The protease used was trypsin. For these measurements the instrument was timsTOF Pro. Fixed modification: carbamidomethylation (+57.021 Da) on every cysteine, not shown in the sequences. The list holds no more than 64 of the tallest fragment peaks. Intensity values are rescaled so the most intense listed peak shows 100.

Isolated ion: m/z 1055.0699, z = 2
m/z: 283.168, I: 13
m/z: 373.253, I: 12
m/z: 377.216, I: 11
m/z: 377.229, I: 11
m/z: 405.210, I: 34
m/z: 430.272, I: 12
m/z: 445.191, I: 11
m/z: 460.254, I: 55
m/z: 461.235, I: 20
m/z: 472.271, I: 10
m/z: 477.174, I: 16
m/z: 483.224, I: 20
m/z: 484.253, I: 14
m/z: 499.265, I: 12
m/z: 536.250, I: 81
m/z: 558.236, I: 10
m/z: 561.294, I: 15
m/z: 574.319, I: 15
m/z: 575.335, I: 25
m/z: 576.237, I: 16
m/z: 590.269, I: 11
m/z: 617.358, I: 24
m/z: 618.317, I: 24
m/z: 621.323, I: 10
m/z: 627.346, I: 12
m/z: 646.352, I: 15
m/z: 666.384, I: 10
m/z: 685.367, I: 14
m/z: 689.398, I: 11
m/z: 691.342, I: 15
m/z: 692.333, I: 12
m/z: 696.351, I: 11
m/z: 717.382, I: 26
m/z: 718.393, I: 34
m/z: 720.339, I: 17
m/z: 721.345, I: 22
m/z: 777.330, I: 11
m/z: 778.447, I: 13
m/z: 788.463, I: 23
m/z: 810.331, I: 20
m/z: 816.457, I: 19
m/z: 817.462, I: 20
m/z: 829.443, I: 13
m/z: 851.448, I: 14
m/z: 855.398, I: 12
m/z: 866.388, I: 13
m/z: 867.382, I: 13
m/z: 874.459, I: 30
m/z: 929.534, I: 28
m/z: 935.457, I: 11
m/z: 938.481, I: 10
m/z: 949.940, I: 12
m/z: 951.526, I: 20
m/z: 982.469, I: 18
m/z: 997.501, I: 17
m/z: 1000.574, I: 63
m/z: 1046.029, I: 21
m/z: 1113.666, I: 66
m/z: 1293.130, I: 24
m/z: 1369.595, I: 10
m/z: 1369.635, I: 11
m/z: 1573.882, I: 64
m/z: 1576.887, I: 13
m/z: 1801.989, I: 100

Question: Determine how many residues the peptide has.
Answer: 20 residues long.

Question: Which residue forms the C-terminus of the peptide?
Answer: Residue: arginine (R).

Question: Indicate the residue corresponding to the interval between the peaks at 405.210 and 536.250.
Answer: A residue mass of 131.040, that of methionine (M), matches the observed gap of 131.040.

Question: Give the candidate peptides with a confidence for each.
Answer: [Gln->pyro-Glu]-QPVPMPSYLIAIVVGAVESR
ID confidence: 99%
Other candidates: none found

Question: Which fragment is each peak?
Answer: {"a4": 377.216, "b4": 405.210, "internal PSYL": 461.235, "b5": 536.250, "y5": 561.294, "internal PSYLI": 574.319, "y6": 618.317, "y7": 717.382, "b7": 720.339, "y15-18^2": 778.447, "y8": 816.457, "b8-17": 866.388, "y9": 929.534, "y10": 1000.574, "y11": 1113.666, "y15": 1573.882, "y17": 1801.989}

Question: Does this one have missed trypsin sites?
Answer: No site was missed.